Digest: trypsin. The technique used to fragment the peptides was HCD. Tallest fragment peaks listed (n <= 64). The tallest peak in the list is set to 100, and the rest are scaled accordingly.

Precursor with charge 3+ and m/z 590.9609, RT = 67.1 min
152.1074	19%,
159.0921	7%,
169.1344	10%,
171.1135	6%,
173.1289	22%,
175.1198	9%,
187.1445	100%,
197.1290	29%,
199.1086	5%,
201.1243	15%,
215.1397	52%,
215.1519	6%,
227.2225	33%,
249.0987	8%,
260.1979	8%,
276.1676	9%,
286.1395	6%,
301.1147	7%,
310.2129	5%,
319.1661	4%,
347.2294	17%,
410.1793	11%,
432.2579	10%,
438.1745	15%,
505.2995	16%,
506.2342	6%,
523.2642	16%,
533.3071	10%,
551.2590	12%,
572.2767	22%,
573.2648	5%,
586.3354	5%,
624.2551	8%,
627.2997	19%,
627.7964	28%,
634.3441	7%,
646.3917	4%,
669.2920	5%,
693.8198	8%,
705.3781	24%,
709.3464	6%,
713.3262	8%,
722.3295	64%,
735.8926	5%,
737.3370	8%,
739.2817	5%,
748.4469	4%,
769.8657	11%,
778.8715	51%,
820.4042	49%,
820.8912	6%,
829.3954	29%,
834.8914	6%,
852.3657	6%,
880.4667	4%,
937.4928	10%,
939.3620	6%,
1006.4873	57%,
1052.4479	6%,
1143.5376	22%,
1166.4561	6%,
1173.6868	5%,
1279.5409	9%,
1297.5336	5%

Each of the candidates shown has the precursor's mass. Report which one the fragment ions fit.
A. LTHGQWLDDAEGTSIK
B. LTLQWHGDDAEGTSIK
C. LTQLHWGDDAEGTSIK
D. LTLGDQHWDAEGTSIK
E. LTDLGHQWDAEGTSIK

Candidate D. In terms of matched b and y ions, the counts are 9 for A, 10 for B, 9 for C, 14 for D and 11 for E.

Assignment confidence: almost certain
Peak assignments: 187.14 = a2; 722.33 = y13++; 1006.49 = y9; 215.14 = b2; 778.87 = y14++; 820.40 = y8; 197.13 = b2-H2O; 829.40 = y15++; 627.80 = y11-NH3++; 705.38 = y7; 572.28 = y10++; 1143.54 = y10; 173.13 = internal SI-CO; 627.30 = y11-H2O++; 347.23 = y3; 505.30 = y5; 201.12 = internal SI; 438.17 = internal GDQH; 769.87 = y14-H2O++; 713.33 = y13-H2O++; 260.20 = y2; 693.82 = y12++; 159.09 = W immonium; 301.11 = internal GDQ; 634.34 = y6; 286.14 = internal LGD; 171.11 = internal LG; 310.21 = b3-H2O